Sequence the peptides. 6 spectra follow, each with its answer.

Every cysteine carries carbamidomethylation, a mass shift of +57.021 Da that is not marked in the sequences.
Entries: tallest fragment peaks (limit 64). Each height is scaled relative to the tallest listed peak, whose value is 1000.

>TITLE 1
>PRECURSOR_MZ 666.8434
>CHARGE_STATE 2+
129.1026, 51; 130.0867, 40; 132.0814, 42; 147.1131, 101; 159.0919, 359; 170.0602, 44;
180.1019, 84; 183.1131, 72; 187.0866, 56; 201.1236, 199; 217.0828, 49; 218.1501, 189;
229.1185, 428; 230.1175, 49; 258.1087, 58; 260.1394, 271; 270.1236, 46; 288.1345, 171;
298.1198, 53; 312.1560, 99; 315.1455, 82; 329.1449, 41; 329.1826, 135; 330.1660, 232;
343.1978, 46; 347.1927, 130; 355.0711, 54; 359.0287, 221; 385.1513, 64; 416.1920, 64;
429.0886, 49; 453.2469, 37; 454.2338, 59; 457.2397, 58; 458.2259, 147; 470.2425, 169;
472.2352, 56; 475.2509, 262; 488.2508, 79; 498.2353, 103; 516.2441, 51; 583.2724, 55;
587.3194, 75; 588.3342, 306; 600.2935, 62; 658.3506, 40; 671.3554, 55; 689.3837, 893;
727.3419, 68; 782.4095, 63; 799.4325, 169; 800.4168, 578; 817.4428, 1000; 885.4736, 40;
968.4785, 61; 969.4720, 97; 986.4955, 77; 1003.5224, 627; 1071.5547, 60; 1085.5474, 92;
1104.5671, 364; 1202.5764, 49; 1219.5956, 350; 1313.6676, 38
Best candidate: LDTWQTLQEAK
Estimated confidence: 0.99
Precursor error: +0.1 ppm; Explained intensity: 83%; Bond coverage: 10 of 10
Peak annotations:
| m/z | ion |
|---|---|
| 147.1131 | y1 |
| 218.1501 | y2 |
| 347.1927 | y3 |
| 475.2509 | y4 |
| 588.3342 | y5 |
| 689.3837 | y6 |
| 817.4428 | y7 |
| 1003.5224 | y8 |
| 1104.5671 | y9 |
| 1219.5956 | y10 |
| 229.1185 | b2 |
| 330.1660 | b3 |
| 516.2441 | b4 |
| 986.4955 | b8 |
| 129.1026 | y1-H2O |
| 130.0867 | y1-NH3 |
| 329.1826 | y3-H2O |
| 457.2397 | y4-H2O |
| 458.2259 | y4-NH3 |
| 799.4325 | y7-H2O |
| 800.4168 | y7-NH3 |
| 1202.5764 | y10-NH3 |
| 312.1560 | b3-H2O |
| 498.2353 | b4-H2O |
| 727.3419 | b6-H2O |
| 968.4785 | b8-H2O |
| 969.4720 | b8-NH3 |
| 201.1236 | a2 |
| 488.2508 | a4 |
| 217.0828 | DT internal |
| 258.1087 | QE internal |
| 260.1394 | TW-CO internal |
| 270.1236 | TW-H2O internal |
| 288.1345 | TW internal |
| 315.1455 | WQ internal |
| 329.1449 | QEA internal |
| 343.1978 | QTL internal |
| 416.1920 | TWQ internal |
| 159.0919 | imm W |

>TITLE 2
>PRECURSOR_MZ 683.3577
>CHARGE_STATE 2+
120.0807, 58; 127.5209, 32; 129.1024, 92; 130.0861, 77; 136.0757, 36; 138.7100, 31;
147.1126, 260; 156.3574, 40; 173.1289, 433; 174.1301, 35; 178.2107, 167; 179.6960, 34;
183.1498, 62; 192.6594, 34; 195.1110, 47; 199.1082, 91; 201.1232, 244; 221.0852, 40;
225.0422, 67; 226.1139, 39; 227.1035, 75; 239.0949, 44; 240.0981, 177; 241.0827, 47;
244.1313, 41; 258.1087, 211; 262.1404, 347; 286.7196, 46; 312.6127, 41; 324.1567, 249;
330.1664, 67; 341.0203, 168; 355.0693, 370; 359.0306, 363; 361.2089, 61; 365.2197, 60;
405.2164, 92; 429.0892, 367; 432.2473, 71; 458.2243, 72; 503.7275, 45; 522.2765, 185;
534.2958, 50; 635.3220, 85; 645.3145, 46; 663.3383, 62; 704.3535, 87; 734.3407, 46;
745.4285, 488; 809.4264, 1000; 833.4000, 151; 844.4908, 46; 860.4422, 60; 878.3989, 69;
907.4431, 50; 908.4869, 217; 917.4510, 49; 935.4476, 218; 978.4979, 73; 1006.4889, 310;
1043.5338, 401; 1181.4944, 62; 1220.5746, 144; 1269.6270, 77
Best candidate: SLEQVPM[+15.9949]TVFAK
Estimated confidence: 0.99
Precursor error: -0.1 ppm; Explained intensity: 36%; Bond coverage: 6 of 11
Peak annotations:
| m/z | ion |
|---|---|
| 147.1126 | y1 |
| 365.2197 | y3 |
| 809.4264 | y7 |
| 405.2164 | y7 2+ |
| 908.4869 | y8 |
| 201.1232 | b2 |
| 330.1664 | b3 |
| 458.2243 | b4 |
| 129.1024 | y1-H2O |
| 130.0861 | y1-NH3 |
| 745.4285 | y7-CH4SO |
| 844.4908 | y8-CH4SO |
| 173.1289 | a2 |
| 120.0807 | imm F |
| 174.1301 | a2 isotope |

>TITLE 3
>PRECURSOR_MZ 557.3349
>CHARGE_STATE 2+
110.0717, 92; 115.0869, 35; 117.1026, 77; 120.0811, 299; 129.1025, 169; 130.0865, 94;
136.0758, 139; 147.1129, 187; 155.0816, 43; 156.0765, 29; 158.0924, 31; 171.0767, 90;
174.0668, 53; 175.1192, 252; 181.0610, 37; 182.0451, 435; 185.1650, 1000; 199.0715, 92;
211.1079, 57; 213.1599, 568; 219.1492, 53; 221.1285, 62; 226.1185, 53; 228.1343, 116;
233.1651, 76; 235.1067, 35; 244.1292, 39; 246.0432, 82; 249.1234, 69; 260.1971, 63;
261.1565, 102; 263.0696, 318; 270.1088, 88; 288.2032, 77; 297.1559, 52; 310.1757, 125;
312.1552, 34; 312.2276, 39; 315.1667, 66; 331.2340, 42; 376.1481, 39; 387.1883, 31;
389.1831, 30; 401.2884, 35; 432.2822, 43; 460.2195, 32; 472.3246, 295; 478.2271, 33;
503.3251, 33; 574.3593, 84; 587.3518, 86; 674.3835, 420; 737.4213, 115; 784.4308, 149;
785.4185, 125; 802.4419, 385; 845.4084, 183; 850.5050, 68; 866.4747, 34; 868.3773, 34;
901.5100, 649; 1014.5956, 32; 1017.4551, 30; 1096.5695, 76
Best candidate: VIVQSDAIIR
Estimated confidence: 0.99
Precursor error: -0.1 ppm; Explained intensity: 52%; Bond coverage: 9 of 9
Peak annotations:
| m/z | ion |
|---|---|
| 175.1192 | y1 |
| 288.2032 | y2 |
| 401.2884 | y3 |
| 472.3246 | y4 |
| 587.3518 | y5 |
| 674.3835 | y6 |
| 802.4419 | y7 |
| 901.5100 | y8 |
| 1014.5956 | y9 |
| 213.1599 | b2 |
| 312.2276 | b3 |
| 158.0924 | y1-NH3 |
| 784.4308 | y7-H2O |
| 785.4185 | y7-NH3 |
| 185.1650 | a2 |
| 228.1343 | VQ internal |
| 297.1559 | VQS-H2O internal |
| 315.1667 | VQS internal |
| 387.1883 | SDAI internal |

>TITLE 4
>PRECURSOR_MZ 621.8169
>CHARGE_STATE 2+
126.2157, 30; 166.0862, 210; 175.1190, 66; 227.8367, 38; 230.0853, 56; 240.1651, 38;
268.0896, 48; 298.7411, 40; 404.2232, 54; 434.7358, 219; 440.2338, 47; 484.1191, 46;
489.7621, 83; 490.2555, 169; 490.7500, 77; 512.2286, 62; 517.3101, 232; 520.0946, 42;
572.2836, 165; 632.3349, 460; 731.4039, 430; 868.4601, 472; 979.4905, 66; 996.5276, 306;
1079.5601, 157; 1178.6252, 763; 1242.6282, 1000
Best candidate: VM[+15.9949]QHVDITQR
Estimated confidence: 0.99
Precursor error: +0.5 ppm; Explained intensity: 73%; Bond coverage: 8 of 9
Peak annotations:
| m/z | ion |
|---|---|
| 175.1190 | y1 |
| 404.2232 | y3 |
| 517.3101 | y4 |
| 632.3349 | y5 |
| 731.4039 | y6 |
| 868.4601 | y7 |
| 434.7358 | y7 2+ |
| 996.5276 | y8 |
| 572.2836 | y9 2+ |
| 512.2286 | b4 |
| 979.4905 | y8-NH3 |
| 489.7621 | y8-H2O 2+ |
| 490.2555 | y8-NH3 2+ |
| 1079.5601 | y9-CH4SO |
| 1242.6282 | p |

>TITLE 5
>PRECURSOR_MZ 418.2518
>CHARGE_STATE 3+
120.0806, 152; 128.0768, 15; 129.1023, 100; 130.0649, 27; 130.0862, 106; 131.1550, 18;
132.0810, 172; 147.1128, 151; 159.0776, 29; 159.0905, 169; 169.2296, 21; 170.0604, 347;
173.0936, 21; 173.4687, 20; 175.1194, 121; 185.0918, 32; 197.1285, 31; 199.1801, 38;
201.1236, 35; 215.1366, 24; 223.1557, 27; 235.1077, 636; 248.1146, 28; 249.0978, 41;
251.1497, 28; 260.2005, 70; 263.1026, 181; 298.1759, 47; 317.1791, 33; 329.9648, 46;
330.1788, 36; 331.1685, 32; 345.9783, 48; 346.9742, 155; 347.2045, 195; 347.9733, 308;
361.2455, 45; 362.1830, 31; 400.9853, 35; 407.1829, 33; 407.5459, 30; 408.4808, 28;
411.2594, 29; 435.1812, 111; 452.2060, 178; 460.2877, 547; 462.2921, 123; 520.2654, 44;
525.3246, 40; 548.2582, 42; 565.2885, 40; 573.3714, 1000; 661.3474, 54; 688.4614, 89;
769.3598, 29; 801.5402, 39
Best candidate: WQHIILTTLK
Estimated confidence: 0.99
Precursor error: -0.3 ppm; Explained intensity: 22%; Bond coverage: 6 of 9
Peak annotations:
| m/z | ion |
|---|---|
| 147.1128 | y1 |
| 260.2005 | y2 |
| 361.2455 | y3 |
| 462.2921 | y4 |
| 688.4614 | y6 |
| 801.5402 | y7 |
| 452.2060 | b3 |
| 565.2885 | b4 |
| 129.1023 | y1-H2O |
| 130.0862 | y1-NH3 |
| 525.3246 | y9-NH3 2+ |
| 435.1812 | b3-NH3 |
| 548.2582 | b4-NH3 |
| 661.3474 | b5-NH3 |
| 159.0905 | imm W |

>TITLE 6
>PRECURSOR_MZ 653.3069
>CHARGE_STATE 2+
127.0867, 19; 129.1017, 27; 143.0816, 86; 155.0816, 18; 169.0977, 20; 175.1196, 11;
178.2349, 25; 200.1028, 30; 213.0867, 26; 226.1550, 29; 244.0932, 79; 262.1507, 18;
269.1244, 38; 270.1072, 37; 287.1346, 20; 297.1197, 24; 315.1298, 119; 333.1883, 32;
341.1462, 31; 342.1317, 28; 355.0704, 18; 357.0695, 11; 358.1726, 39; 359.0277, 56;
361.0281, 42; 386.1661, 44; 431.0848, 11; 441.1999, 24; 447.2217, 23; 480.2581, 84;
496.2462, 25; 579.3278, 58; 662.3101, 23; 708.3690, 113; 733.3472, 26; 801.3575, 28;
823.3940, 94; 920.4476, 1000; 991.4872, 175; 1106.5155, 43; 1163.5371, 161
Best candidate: AAGDAPDEVFASR
Estimated confidence: 0.99
Precursor error: -0.3 ppm; Explained intensity: 85%; Bond coverage: 11 of 12
Peak annotations:
| m/z | ion |
|---|---|
| 175.1196 | y1 |
| 262.1507 | y2 |
| 333.1883 | y3 |
| 480.2581 | y4 |
| 579.3278 | y5 |
| 708.3690 | y6 |
| 823.3940 | y7 |
| 920.4476 | y8 |
| 991.4872 | y9 |
| 496.2462 | y9 2+ |
| 1106.5155 | y10 |
| 1163.5371 | y11 |
| 143.0816 | b2 |
| 200.1028 | b3 |
| 315.1298 | b4 |
| 386.1661 | b5 |
| 297.1197 | b4-H2O |
| 287.1346 | a4 |
| 358.1726 | a5 |
| 169.0977 | AP internal |
| 213.0867 | PD internal |
| 244.0932 | AGD internal |
| 341.1462 | GDAP internal |
| 342.1317 | PDE internal |
| 441.1999 | PDEV internal |
| 447.2217 | EVFA internal |

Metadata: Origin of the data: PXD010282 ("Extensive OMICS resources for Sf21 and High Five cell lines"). The study covers Spodoptera frugiperda and Trichoplusia ni. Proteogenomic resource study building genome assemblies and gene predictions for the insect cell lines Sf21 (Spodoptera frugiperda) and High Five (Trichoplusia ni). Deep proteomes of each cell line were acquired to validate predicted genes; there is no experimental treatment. Peptides were generated by digestion with trypsin. The peak lists were processed by MaxQuant, which moves fragments of known charge to their 1+ m/z.